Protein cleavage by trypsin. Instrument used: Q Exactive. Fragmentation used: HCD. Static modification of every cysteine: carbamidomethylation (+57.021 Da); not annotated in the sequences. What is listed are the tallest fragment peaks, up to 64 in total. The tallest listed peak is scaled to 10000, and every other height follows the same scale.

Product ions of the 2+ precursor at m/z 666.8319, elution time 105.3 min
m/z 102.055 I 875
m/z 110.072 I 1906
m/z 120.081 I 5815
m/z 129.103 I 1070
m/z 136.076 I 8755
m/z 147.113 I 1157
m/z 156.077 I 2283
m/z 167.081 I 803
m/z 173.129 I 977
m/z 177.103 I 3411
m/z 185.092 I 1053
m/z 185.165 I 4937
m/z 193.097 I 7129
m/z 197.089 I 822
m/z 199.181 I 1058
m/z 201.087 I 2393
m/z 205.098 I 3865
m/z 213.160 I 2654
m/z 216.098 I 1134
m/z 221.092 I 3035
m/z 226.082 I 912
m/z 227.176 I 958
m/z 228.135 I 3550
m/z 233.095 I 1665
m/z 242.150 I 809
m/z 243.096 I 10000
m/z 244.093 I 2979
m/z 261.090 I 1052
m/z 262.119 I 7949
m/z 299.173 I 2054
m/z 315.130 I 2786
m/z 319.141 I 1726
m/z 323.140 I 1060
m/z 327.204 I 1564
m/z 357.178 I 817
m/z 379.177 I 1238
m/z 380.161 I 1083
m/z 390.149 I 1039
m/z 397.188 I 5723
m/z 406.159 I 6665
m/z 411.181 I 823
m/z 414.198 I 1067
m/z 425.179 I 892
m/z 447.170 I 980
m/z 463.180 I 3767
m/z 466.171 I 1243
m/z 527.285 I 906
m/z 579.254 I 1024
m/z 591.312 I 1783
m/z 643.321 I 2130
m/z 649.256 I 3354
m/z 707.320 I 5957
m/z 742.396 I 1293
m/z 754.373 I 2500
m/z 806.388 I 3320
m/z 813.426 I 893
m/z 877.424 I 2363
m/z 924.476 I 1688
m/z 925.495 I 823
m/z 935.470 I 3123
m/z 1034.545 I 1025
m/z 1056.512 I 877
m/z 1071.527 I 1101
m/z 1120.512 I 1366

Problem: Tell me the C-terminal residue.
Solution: H, that is, histidine.

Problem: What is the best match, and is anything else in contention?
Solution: VLNEAVGALM(ox)YH
Assignment confidence: confident, 99%

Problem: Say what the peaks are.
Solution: Imm-E at 102.055; Imm-H at 110.072; Imm-Y at 136.076; y1 at 156.077; a2 at 185.165; b2 at 213.160; int. AVG at 228.135; int. GAL at 242.150; int. AVGA at 299.173; int. NEA at 315.130; y2 at 319.141; b3 at 327.204; int. LNE at 357.178; int. NEAV at 414.198; y3 at 466.171; b5 at 527.285; y6-64 at 643.321; y6 at 707.320; y7 at 806.388; y8-64 at 813.426; y8 at 877.424; y10-64 at 1056.512; y10 at 1120.512

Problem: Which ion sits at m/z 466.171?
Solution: m/z 466.171: y3, the last 3 residues (MYH), charge 1+.

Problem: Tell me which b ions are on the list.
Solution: b2, b3 and b5.